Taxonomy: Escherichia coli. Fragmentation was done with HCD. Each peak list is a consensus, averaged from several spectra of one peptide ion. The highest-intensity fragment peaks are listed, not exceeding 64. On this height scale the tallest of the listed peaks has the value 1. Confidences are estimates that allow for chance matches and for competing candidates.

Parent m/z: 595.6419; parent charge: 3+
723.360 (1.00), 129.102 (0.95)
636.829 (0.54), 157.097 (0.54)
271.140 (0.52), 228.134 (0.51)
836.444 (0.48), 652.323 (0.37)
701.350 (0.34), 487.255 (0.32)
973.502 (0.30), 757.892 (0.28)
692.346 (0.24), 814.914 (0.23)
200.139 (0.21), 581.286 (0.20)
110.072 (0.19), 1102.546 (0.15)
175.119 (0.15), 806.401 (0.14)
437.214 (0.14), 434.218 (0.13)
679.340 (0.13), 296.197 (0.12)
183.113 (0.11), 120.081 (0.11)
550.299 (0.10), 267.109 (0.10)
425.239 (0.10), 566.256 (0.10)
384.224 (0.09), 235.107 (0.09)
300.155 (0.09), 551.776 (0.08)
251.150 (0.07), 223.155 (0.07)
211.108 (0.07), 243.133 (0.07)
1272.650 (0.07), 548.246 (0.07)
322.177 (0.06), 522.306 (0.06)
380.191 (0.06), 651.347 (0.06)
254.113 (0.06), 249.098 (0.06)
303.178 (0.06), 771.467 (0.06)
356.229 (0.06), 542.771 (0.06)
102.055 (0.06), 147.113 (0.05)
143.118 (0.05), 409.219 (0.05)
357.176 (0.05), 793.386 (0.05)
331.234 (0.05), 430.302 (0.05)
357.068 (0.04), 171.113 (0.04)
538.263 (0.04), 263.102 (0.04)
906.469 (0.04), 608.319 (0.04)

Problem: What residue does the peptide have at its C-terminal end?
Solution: R (arginine).

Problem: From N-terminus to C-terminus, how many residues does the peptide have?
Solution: Its length is 15 residues.

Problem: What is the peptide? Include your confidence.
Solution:
1. [Carbamyl]-LNLEGLEHIAAFMQR	99%

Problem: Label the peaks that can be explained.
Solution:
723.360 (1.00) y6, 129.102 (0.95) a1
636.829 (0.54) y11++, 157.097 (0.54) b1
271.140 (0.52) b2, 228.134 (0.51) internal NL
836.444 (0.48) y7, 652.323 (0.37) y5
701.350 (0.34) y12++, 487.255 (0.32) y8++
973.502 (0.30) y8, 757.892 (0.28) y13++
692.346 (0.24) y12-H2O++, 814.914 (0.23) y14++
200.139 (0.21) internal NL-CO, 581.286 (0.20) y4
110.072 (0.19) immonium H, 1102.546 (0.15) y9
175.119 (0.15) y1, 806.401 (0.14) y14-NH3++
437.214 (0.14) internal GLEH, 434.218 (0.13) y3
679.340 (0.13) ?, 296.197 (0.12) ?
183.113 (0.11) ?, 120.081 (0.11) immonium F
550.299 (0.10) ?, 267.109 (0.10) internal EH
425.239 (0.10) ?, 566.256 (0.10) ?
384.224 (0.09) b3, 235.107 (0.09) ?
300.155 (0.09) internal LEG, 551.776 (0.08) y9++
251.150 (0.07) internal HI, 223.155 (0.07) internal HI-CO
211.108 (0.07) ?, 243.133 (0.07) internal LE
1272.650 (0.07) y11, 548.246 (0.07) ?
322.177 (0.06) ?, 522.306 (0.06) ?
380.191 (0.06) internal LEH, 651.347 (0.06) ?
254.113 (0.06) b2-NH3, 249.098 (0.06) internal EH-H2O
303.178 (0.06) y2, 771.467 (0.06) ?
356.229 (0.06) a3, 542.771 (0.06) y9-H2O++
102.055 (0.06) immonium E, 147.113 (0.05) ?
143.118 (0.05) internal GL-CO, 409.219 (0.05) ?
357.176 (0.05) internal NLE, 793.386 (0.05) ?
331.234 (0.05) ?, 430.302 (0.05) ?
357.068 (0.04) ?, 171.113 (0.04) internal GL
538.263 (0.04) ?, 263.102 (0.04) ?
906.469 (0.04) ?, 608.319 (0.04) y10++

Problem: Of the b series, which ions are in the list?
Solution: b1, b2 and b3.